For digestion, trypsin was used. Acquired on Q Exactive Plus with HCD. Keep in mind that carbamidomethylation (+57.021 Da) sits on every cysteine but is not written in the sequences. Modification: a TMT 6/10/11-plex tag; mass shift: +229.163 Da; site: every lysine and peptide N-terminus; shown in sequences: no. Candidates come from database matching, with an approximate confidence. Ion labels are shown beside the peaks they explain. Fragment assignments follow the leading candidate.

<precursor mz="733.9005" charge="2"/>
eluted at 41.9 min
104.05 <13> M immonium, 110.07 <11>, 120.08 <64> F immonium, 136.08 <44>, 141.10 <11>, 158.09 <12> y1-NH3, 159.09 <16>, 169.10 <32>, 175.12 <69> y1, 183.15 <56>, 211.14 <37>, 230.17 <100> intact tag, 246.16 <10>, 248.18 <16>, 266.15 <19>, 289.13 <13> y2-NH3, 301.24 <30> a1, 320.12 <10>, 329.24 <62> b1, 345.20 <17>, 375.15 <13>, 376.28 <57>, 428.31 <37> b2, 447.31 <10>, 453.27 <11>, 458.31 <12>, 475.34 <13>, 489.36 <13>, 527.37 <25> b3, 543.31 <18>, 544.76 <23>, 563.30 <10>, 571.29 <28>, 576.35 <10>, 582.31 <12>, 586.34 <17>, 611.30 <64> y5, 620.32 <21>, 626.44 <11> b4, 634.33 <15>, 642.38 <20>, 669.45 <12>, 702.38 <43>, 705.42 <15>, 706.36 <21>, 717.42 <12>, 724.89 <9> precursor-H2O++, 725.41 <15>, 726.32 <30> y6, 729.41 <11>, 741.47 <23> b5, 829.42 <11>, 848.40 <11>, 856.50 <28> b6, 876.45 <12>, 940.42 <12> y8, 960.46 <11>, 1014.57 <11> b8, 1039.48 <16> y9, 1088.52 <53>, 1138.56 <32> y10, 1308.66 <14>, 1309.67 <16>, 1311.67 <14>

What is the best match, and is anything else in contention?
VVVVDDSAFMR [0.99]

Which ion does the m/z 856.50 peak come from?
m/z 856.50 corresponds to b6, i.e. the first 6 residues (VVVVDD), charge 1+.

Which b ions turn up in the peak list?
b1, b2, b3, b4, b5, b6 and b8.

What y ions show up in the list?
y1, y5, y6, y8, y9 and y10.

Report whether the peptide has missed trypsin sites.
Count: 0.